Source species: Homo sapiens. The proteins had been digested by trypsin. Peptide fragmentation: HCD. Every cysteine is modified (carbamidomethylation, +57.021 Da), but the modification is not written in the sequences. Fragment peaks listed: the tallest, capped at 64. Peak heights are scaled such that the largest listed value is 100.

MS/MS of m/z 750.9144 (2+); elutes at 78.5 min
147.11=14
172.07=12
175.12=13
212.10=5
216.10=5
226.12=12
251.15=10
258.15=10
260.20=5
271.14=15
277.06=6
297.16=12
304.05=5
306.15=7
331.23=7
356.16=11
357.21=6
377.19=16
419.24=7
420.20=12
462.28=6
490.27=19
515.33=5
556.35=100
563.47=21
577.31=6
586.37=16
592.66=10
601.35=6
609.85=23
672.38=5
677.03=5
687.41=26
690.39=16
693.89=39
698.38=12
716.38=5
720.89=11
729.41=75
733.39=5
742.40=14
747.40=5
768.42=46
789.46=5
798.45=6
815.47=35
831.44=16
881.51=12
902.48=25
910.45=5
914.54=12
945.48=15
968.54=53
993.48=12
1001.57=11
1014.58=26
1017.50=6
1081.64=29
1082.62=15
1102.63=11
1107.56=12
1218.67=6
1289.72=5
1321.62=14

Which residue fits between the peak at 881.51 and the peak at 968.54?
The two peaks differ by 87.03; this matches serine (S), residue mass 87.03.

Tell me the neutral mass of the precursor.
By the relation M = (m/z − 1.00728) × 2, M is 1499.814 Da.

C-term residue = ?
Lysine, i.e. K.

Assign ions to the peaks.
147.11 y1 +K
260.20 y2 +L
331.23 y3 +A
556.35 y5 +PQ
768.42 y7 +PD
881.51 y8 +L
968.54 y9 +S
1081.64 y10 +L
1218.67 y11 +H
609.85 y11^2
1289.72 y12 +A
693.89 y13^2 +P
212.10 b2 +[+43.0058]-AP
420.20 b4 +AH
733.39 b7 +LSL
945.48 b9 +PD
742.40 p-NH3^2
297.16 internal-PQA
306.15 internal-PAH
419.24 internal-PAHL

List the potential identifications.
[+43.0058]-APAHLSLPDPQALK
Match probability: 99%
Lower-ranked matches: none close